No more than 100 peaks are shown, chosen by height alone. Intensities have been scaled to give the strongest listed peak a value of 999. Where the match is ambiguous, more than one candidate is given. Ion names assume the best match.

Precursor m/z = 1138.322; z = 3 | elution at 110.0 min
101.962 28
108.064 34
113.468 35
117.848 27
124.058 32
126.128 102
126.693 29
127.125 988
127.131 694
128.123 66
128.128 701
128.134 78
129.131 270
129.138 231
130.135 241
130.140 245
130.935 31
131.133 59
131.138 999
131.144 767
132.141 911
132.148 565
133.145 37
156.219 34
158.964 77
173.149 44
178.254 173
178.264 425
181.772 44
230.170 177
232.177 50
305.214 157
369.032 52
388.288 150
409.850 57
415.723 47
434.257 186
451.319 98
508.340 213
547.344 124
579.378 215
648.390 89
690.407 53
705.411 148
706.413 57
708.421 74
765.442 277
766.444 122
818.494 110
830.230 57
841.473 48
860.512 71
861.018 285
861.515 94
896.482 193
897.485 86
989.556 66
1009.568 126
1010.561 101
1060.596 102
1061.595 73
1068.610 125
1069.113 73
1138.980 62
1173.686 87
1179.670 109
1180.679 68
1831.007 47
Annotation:
126.128  reporter ion
127.125  reporter ion
127.131  reporter ion
128.123  reporter ion
128.128  reporter ion
128.134  reporter ion
129.131  reporter ion
129.138  reporter ion
130.135  reporter ion
130.140  reporter ion
131.133  reporter ion
131.138  reporter ion
131.144  reporter ion
132.141  reporter ion
132.148  reporter ion
133.145  reporter ion
305.214  whole tag
434.257  b1
451.319  y1
508.340  y2
547.344  b2
579.378  y3
648.390  b3
690.407  y4-18
705.411  b4
706.413  b4+i
708.421  y4
765.442  y5
766.444  y5+i
818.494  b5
860.512  b11^2
896.482  y6
897.485  y6+i
989.556  b7
1009.568  y7
1060.596  b8
1061.595  b8+i
1173.686  b9
1179.670  y9
1180.679  y9+i
Proposed peptide: (tmtpro)-ELTGLGNALK(tmtpro)NPFGNVGLLMGEAGK(tmtpro) (near certain, 99%)
PTMs: a TMTpro tag on the N-terminus, a TMTpro tag on K10 and a TMTpro tag on K25
Bonds covered: 17 of 24
Source protein: Very long-chain specific acyl-CoA dehydrogenase, mitochondrial (Acadvl, P50544)
Location: 484-508
Protein's organism: Mus musculus

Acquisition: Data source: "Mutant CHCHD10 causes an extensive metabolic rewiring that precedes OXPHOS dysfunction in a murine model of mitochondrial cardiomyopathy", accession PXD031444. The sample was sourced from Mus musculus. Sample conditions: material: heart. enzyme=trypsin. Fragment spectra were generated by HCD and measured on Orbitrap Fusion Lumos.